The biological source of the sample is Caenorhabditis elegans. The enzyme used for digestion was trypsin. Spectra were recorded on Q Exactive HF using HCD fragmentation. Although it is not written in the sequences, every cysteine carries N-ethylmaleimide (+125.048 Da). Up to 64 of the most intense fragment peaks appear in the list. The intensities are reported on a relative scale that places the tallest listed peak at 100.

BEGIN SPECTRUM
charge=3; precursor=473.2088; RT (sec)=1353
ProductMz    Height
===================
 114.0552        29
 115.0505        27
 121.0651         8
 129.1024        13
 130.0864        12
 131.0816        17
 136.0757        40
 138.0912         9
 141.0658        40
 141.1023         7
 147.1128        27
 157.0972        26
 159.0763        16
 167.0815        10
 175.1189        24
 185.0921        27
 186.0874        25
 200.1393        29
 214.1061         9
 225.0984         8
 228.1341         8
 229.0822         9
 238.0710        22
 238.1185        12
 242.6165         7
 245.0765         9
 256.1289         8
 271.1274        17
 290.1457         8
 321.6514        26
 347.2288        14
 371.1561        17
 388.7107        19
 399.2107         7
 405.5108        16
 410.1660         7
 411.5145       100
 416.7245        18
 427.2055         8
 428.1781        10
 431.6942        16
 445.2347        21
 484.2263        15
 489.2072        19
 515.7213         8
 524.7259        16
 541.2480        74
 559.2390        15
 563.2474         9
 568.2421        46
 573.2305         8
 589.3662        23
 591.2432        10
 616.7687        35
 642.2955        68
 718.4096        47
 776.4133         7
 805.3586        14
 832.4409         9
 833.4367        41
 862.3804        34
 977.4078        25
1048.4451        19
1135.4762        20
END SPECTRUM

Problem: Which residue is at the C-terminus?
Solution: Arginine, R.

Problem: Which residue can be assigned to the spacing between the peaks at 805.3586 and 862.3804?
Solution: gap=57.0218; residue=glycine (G); residue mass=57.0215

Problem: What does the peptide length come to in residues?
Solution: 15 residues.

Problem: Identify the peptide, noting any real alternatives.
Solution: GGAPSADGYTGGHDR (confidence 0.99)

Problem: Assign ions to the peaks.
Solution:
mz,ion
175.1189,y1 +R
290.1457,y2 +D
427.2055,y3 +H
214.1061,y3^2
484.2263,y4 +G
242.6165,y4^2
541.2480,y5 +G
271.1274,y5^2
642.2955,y6 +T
321.6514,y6^2
805.3586,y7 +Y
862.3804,y8 +G
431.6942,y8^2
977.4078,y9 +D
489.2072,y9^2
1048.4451,y10 +A
524.7259,y10^2
1135.4762,y11 +S
568.2421,y11^2
616.7687,y12^2 +P
411.5145,y12^3
115.0505,b2 +GG
186.0874,b3 +A
515.7213,y10-H2O^2
559.2390,y11-H2O^2
131.0816,int SA-CO
141.0658,int SA-H2O
157.0972,int PS-CO
159.0763,int SA
167.0815,int PS-H2O
185.0921,int PS
238.1185,int APS-H2O
256.1289,int APS
371.1561,int PSAD
428.1781,int PSADG
591.2432,int PSADGY
136.0757,imm. Y